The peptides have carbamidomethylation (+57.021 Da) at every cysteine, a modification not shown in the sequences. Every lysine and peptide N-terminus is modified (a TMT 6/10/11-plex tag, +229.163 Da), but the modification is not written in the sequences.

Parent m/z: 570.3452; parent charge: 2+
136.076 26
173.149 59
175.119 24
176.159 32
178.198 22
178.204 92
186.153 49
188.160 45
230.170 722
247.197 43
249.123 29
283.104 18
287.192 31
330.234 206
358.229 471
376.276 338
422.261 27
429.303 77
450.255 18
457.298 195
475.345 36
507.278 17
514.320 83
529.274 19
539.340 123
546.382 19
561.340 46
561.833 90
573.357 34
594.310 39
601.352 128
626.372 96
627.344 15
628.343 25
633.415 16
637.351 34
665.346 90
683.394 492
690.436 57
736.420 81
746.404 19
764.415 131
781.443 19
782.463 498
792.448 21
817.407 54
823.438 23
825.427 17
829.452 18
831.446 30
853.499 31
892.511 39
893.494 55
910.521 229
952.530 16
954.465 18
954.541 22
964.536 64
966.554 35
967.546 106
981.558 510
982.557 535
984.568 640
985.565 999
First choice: GYGSAVK
Confidence: more likely than not
Measured neutral mass: 1138.676 Da
Fragment ions: 376.276 is y1; 475.345 is y2; 546.382 is y3; 633.415 is y4; 690.436 is y5; 853.499 is y6; 287.192 is b1; 450.255 is b2; 507.278 is b3; 594.310 is b4; 665.346 is b5; 764.415 is b6; 746.404 is b6-18; 422.261 is a2; 637.351 is a5; 736.420 is a6; 561.340 is precursor-18^2; 561.833 is precursor-17^2; 136.076 is immonium Y; 230.170 is intact tag

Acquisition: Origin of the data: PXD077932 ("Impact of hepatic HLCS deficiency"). Biological source: Mus musculus. Recorded for this sample: run type: fraction series; material: liver; genotype: Hlcs floxed; time: 24 h fasted; tmt mix: eGFP-injected control and iCre-injected Hlcs liver knockout; fraction: 5. The protease here was trypsin. The instrument was Orbitrap Fusion Lumos, and the fragmentation method was HCD.